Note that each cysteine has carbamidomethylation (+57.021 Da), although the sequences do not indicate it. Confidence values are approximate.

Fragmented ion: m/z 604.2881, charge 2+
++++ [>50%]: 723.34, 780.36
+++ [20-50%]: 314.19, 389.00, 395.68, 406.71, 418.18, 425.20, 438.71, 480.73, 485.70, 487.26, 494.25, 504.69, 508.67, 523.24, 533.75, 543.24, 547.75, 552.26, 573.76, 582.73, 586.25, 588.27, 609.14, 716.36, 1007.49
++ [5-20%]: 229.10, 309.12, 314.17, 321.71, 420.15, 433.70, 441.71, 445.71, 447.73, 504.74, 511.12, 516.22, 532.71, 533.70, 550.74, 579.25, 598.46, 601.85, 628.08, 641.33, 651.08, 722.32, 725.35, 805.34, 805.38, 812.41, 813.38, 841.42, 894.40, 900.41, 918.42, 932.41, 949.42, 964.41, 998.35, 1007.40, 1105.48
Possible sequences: {"AEINGTAQTM(ox)R": "90%"}
PTMs: oxidation on M10
Chemical formula: C47H82N16O19S
Monoisotopic mass: 1206.5663 Da
Explained intensity: 20%
Cleavages seen: 4 of 10
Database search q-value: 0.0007
Protein match: NLR family pyrin domain containing 14 (NLRP14, A0A3Q1LRH3)
Taxon: Bos taurus
Precursor neutral mass: 1206.562 Da
Order not shown by the fragments: A1-E2, T6-R11
Peak labels: y6 723.34, y7 780.36, y8 894.40, y9 1007.49, b3 314.17, y7-CH4SO 716.36

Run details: Species: Bos taurus. Sample details: strain: Holstein (donor dams); material: pooled embryos; setting: developed in vivo; time: blastocyst. Digestion of the proteins employed trypsin. What were the spectra measured on? timsTOF Pro.